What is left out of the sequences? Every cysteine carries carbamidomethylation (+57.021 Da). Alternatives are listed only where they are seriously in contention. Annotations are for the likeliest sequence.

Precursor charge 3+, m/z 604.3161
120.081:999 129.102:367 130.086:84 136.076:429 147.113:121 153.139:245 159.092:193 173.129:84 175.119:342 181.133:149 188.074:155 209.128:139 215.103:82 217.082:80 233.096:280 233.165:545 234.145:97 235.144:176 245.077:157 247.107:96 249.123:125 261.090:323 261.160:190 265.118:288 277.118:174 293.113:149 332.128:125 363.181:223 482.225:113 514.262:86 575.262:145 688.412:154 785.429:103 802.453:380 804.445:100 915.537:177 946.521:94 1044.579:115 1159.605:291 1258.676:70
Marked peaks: imm F at 120.081 | imm Y at 136.076 | y1 at 175.119 | internal VD at 215.103 | internal DE-CO at 217.082 | a2 at 233.165 | internal DE at 245.077 | internal FE-CO at 249.123 | b2 at 261.160 | internal EY-CO at 265.118 | internal FE at 277.118 | internal EY at 293.113 | y6 at 688.412 | y7-NH3 at 785.429 | y7 at 802.453 | y8 at 915.537 | y9 at 1044.579 | y10 at 1159.605 | y11 at 1258.676
Best hit: LFEYVDEINSNAIKR
Est. probability: 99%
Mods: none
Chemical formula: C81H127N21O26
Calculated monoisotopic mass: 1809.9261 Da
Backbone bonds with an ion: 8 of 14
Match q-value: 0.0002
Order not shown by the fragments: L1-F2, E3-Y4, S10-K14

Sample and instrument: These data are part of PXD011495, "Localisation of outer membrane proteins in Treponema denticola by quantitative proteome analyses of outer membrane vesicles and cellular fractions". Organism(s): Treponema denticola ATCC 35405. Sample conditions: strain: ATCC 35405. Proteolysis was carried out with trypsin. Note that the instrument was Q Exactive.